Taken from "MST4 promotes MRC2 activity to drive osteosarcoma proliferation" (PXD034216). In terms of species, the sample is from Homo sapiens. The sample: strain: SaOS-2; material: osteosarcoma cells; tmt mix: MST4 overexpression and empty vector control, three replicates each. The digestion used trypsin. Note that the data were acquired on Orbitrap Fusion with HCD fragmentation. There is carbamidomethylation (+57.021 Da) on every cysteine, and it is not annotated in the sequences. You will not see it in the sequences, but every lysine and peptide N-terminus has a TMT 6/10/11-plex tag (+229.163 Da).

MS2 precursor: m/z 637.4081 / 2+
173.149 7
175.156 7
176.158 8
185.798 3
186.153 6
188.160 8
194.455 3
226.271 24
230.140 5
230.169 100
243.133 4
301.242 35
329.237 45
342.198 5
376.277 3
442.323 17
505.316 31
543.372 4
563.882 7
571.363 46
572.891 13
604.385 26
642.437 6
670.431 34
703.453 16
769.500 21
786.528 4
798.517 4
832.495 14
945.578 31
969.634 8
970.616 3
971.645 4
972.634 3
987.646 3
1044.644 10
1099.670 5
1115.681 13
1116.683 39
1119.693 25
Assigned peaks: cleaved tag 230.169, int LE 243.133, a1 301.242, b1 329.237, b2 442.323, y2 505.316, a3 543.372, b6++ 563.882, b3 571.363, y3 604.385, a4 642.437, b4 670.431, y4 703.453, b5 769.500, y5 832.495, y6 945.578
Suggested sequence: VLEVVKE
ID confidence: 90%
Theoretical neutral mass: 1272.8059 Da